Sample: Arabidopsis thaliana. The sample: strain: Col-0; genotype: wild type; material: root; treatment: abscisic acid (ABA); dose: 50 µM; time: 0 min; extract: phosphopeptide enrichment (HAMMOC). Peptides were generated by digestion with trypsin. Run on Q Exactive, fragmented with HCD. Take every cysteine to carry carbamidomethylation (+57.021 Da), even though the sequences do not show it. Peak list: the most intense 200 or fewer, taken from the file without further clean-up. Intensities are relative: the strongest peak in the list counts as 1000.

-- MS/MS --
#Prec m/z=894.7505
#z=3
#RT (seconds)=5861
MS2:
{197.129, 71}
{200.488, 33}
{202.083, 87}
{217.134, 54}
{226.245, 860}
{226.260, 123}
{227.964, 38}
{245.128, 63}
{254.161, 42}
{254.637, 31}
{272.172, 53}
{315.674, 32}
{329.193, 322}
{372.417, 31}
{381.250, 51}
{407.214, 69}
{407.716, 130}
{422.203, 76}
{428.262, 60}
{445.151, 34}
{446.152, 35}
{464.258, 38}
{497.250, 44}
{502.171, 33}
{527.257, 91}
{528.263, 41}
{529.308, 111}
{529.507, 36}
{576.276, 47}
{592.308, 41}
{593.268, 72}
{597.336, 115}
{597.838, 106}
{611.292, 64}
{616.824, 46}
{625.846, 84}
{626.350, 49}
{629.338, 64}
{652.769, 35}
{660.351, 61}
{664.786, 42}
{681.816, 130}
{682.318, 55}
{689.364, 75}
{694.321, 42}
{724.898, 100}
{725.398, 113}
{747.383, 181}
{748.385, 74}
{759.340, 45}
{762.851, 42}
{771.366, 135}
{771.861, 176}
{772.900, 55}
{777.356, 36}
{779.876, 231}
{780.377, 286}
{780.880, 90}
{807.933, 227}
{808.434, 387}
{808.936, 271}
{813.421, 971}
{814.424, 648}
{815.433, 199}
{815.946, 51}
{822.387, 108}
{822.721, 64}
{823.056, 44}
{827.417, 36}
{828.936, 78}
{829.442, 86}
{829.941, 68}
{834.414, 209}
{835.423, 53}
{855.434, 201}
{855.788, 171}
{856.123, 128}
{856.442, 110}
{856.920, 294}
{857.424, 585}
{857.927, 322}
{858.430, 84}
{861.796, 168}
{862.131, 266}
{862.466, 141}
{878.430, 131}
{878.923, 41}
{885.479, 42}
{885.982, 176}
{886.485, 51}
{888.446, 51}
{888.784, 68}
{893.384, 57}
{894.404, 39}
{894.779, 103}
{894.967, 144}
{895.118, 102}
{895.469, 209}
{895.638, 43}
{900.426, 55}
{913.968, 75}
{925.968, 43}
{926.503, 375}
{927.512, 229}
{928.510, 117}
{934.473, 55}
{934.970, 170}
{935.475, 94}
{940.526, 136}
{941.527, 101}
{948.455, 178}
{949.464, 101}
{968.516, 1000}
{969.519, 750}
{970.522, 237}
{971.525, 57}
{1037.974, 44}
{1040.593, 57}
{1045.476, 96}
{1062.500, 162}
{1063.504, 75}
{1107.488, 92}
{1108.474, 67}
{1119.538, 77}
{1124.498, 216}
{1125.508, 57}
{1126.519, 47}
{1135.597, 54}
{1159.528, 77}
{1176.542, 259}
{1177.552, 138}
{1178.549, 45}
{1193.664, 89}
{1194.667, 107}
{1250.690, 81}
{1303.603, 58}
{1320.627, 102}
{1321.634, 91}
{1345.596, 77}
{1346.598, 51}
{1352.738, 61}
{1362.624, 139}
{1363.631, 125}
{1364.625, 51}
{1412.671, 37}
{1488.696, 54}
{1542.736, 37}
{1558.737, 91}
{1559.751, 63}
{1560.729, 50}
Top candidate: NSPFFTTNSGAPVWNNNSSMTVGPR, confident, 99%
Modified residues: none
Calculated mass: 2681.2292 Da
Share of listed intensity explained: 24%
Backbone bonds with an ion: 15 of 24
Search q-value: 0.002
Measured neutral mass: 2681.230 Da
Termini: one end was not made by the enzyme
Residues whose order the peaks leave open: N1-S2, P3-F5, T7-A11, P12-V13, P24-R25
Peak identities: y2 = 272.172, y3 = 329.193, y4 = 428.262, y5 = 529.308, y6 = 660.351, y7 = 747.383, y8 = 834.414, y9 = 948.455, y10 = 1062.500, y11 = 1176.542, y12 = 1362.624, y12++ = 681.816, y14 = 1558.737, y14++ = 779.876, b2 = 202.083, b5 = 593.268, b6 = 694.321, b11 = 1124.498, b13 = 1320.627, y2-H2O = 254.161, y12-NH3 = 1345.596, y14-NH3++ = 771.366, b7-H2O = 777.356, b13-NH3 = 1303.603, b14-H2O = 1488.696, int PVWN = 497.250, int PVWNN = 611.292, y12++ isotope = 682.318, y7 isotope = 748.385, y14++ isotope = 780.377, y14++ 2nd isotope = 780.880, y8 isotope = 835.423, y9 isotope = 949.464, y10 isotope = 1063.504, b11 isotope = 1125.508, b11 2nd isotope = 1126.519, y11 isotope = 1177.552, y11 2nd isotope = 1178.549, b13 isotope = 1321.634, y12-NH3 isotope = 1346.598, y12 isotope = 1363.631, y12 2nd isotope = 1364.625, y14 isotope = 1559.751